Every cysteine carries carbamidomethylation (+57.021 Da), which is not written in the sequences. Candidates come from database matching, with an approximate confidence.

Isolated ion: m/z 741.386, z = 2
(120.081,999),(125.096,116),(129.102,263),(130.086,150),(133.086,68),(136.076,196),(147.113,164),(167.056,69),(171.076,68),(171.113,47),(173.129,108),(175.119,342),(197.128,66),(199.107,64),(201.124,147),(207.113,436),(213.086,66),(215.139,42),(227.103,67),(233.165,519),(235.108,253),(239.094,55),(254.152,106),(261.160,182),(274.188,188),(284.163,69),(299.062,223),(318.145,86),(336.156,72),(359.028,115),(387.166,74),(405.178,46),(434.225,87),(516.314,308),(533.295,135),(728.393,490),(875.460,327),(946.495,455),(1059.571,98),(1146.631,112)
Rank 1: SFTSLAFPDIEVR
Posterior probability: 99%
Chemical formula: C68H104N16O21 | Calculated mass: 1480.7562 Da | Intensity explained: 58% | Bond coverage: 8 of 12 | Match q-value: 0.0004 | Protein: IC97/Casc1 N-terminal domain-containing protein (LMXM_33_4070, E9B5K2) | Protein positions: 273-285 | Taxon: Leishmania mexicana | Precursor neutral mass: 1480.757 Da | Order not shown by the fragments: S1-F2, S4-L5, P8-D9, I10-E11
Explained peaks: 120.081 [imm. F] | 728.393 [y6] | 946.495 [y8] | 207.113 [a2] | 175.119 [y1] | 875.460 [y7] | 516.314 [y4] | 235.108 [b2] | 274.188 [y2] | 201.124 [int. SL] | 173.129 [int. SL-CO] | 318.145 [b3-H2O] | 336.156 [b3] | 213.086 [int. PD] | 405.178 [b4-H2O]

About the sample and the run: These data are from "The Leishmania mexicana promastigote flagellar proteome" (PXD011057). The specimen is from Leishmania mexicana MHOM/GT/2001/U1103. Calcium shock and shearing, sucrose gradient centrifugation, 1% octylglucoside soluble/insoluble split; SDS-PAGE lanes cut into eight gel slices, TCEP/iodoacetamide, PNGase F deglycosylation, trypsin digestion, C18 desalting; Ultimate 3000 RSLCnano coupled to Q Exactive Orbitrap. Digestion was done with trypsin. What were the spectra measured on? Q Exactive.